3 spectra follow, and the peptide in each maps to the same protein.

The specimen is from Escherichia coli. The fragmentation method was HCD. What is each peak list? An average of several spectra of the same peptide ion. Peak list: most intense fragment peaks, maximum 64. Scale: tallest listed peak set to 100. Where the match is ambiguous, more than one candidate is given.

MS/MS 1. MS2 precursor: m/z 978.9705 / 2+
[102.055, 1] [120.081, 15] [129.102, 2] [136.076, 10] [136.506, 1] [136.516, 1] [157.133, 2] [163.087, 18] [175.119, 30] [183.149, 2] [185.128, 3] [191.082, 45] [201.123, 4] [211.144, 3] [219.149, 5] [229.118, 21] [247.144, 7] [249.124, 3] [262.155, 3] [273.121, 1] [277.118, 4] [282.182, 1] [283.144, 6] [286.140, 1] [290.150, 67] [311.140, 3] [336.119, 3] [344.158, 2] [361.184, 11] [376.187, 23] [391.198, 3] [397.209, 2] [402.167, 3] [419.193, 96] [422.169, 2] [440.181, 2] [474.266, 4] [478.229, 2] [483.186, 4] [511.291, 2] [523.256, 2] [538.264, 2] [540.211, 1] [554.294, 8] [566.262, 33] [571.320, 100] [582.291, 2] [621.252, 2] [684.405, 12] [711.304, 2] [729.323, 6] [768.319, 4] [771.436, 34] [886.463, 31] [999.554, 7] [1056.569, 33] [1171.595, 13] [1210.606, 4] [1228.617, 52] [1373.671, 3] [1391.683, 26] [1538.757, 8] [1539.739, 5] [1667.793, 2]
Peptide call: (+43.01)-FVEFYGDGLDSLPLADR (99%)
Peak labels: 102.055 (imm. E); 120.081 (imm. F); 136.076 (imm. Y); 157.133 (LA-28 internal); 163.087 (a1); 175.119 (y1); 183.149 (LP-28 internal); 185.128 (LA internal); 191.082 (b1); 201.123 (SL internal); 211.144 (LP internal); 229.118 (VE internal); 249.124 (EF-28 internal); 262.155 (a2); 273.121 (y2-17); 277.118 (EF internal); 282.182 (PLA internal); 283.144 (FY-28 internal); 286.140 (DGL internal); 290.150 (b2); 311.140 (FY internal); 336.119 (YGD internal); 344.158 (y3-17); 361.184 (y3); 376.187 (VEF internal); 391.198 (a3); 397.209 (PLAD internal); 419.193 (b3); 422.169 (EFY-18 internal); 440.181 (EFY internal); 474.266 (y4); 483.186 (FYGD internal); 538.264 (a4); 554.294 (y5-17); 566.262 (b4); 571.320 (y5); 684.405 (y6); 729.323 (b5); 771.436 (y7); 886.463 (y8); 999.554 (y9); 1056.569 (y10); 1171.595 (y11); 1210.606 (y12-18); 1228.617 (y12); 1373.671 (y13-18); 1391.683 (y13); 1538.757 (y14); 1539.739 (y14 iso1); 1667.793 (b15)

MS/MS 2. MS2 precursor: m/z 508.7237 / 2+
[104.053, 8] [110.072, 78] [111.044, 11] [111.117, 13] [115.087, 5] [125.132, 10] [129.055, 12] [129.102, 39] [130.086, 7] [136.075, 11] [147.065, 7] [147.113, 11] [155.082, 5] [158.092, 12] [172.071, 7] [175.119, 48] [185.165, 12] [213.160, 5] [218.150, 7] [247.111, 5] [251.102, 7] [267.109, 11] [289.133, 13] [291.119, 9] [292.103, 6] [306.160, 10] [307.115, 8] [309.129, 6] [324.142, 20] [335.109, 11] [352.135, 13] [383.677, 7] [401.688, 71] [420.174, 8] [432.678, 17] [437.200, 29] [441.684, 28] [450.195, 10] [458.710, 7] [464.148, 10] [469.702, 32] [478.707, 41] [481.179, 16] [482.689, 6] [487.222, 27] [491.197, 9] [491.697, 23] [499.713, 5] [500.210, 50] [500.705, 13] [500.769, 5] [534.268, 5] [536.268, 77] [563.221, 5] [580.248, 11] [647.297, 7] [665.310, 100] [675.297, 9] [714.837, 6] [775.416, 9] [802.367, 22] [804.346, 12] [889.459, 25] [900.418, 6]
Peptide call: (+43.01)-GNHEVMMR (99%)
Peak labels: 104.053 (imm. M); 110.072 (imm. H); 158.092 (y1-17); 175.119 (y1); 267.109 (HE internal); 289.133 (y2-17); 306.160 (y2); 324.142 (a3); 335.109 (b3-17); 352.135 (b3); 401.688 (y6^2+); 420.174 (y3-17); 437.200 (y3); 450.195 (y7-17^2+); 458.710 (y7^2+); 464.148 (b4-17); 481.179 (b4); 491.197 (EVMM internal); 499.713 (precursor-18^2+); 500.210 (precursor-17^2+); 500.705 (precursor-17^2+ iso1); 536.268 (y4); 563.221 (b5-17); 580.248 (b5); 647.297 (y5-18); 665.310 (y5); 802.367 (y6)

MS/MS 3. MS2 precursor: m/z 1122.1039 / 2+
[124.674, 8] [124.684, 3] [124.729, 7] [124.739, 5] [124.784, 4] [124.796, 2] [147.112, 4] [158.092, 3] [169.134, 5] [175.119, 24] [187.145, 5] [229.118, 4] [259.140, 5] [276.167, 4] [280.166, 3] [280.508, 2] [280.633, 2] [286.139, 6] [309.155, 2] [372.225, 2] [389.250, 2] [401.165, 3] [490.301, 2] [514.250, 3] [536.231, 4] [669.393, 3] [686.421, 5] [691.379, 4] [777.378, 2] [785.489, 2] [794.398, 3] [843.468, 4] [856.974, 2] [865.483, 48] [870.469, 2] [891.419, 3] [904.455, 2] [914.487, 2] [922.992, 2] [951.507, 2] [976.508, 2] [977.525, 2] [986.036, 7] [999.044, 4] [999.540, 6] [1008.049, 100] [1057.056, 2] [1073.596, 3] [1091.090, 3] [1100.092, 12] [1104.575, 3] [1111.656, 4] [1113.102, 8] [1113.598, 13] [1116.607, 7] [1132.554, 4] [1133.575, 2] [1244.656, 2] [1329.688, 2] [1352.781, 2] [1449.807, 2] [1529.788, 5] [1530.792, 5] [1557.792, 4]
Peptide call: IDIGDLQNLQPGATVPVTLTR plus a sodium ion in place of a proton (+21.982 Da), site not determined (99%)
Peak labels: 158.092 (y1-17); 175.119 (y1); 229.118 (b2); 259.140 (y2-17); 276.167 (y2); 286.139 (DIG internal); 372.225 (y3-17); 389.250 (y3); 490.301 (y4); 536.231 (b5); 669.393 (y6-17); 686.421 (y6); 777.378 (b7); 785.489 (y7); 891.419 (b8); 914.487 (y17-17^2+); 922.992 (y17^2+); 951.507 (y18^2+); 999.044 (y19-18^2+); 999.540 (y19-17^2+); 1008.049 (y19^2+); 1057.056 (y20-17^2+); 1104.575 (a10); 1111.656 (y11); 1113.102 (precursor-18^2+); 1113.598 (precursor-17^2+); 1132.554 (b10); 1133.575 (b10 iso1); 1352.781 (y13); 1449.807 (y14-17); 1529.788 (a15); 1530.792 (a15 iso1); 1557.792 (b15)

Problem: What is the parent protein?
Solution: Aconitate hydratase A (acnA, P25516).

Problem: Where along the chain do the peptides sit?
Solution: FVEFYGDGLDSLPLADR (284-300), GNHEVMMR (711-718), IDIGDLQNLQPGATVPVTLTR (833-853).

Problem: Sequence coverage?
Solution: 46 of its 891 residues (5%).